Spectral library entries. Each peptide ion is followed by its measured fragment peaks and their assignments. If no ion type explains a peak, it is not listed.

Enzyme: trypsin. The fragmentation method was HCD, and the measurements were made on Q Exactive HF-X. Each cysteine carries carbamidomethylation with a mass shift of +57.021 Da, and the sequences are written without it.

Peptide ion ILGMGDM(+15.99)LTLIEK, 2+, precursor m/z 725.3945
• 104.0547 — 84 "immonium M"
• 129.1041 — 108 "y1-18"
• 130.0880 — 79 "y1-17"
• 143.1196 — 145 "internal-LG-28"
• 147.1148 — 174 "y1"
• 161.0764 — 94 "internal-GM-28"
• 171.1151 — 70 "internal-LG"
• 189.0719 — 60 "internal-GM"
• 199.1831 — 999 "a2"
• 227.1785 — 411 "b2"
• 258.1481 — 115 "y2-18"
• 276.1596 — 162 "y2"
• 284.2005 — 446 "b3"
• 389.2448 — 113 "y3"
• 502.3310 — 88 "y4"
• 583.8043 — 80 "y10(2+)"
• 612.3073 — 59 "y11(2+)"
• 668.8556 — 86 "y12(2+)"
• 716.4688 — 74 "y6"
• 863.4982 — 63 "y7"
• 971.5546 — 134 "y9-64"
• 1035.5514 — 327 "y9"
• 1159.6184 — 211 "y11-64"
• 1166.6003 — 50 "y10"
• 1223.6174 — 429 "y11"
• 1336.6974 — 50 "y12"
Confidence in the match: 90%

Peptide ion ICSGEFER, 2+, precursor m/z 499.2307
• 102.0567 — 61 "immonium E"
• 133.0450 — 74 "immonium C(cam)"
• 175.1215 — 237 "y1"
• 246.1309 — 109 "a2"
• 274.1274 — 169 "b2"
• 442.6886 — 102 "y7(2+)"
• 451.2388 — 112 "y3"
• 637.3029 — 213 "y5"
• 724.3362 — 999 "y6"
• 884.3694 — 543 "y7"
Confidence in the match: 99%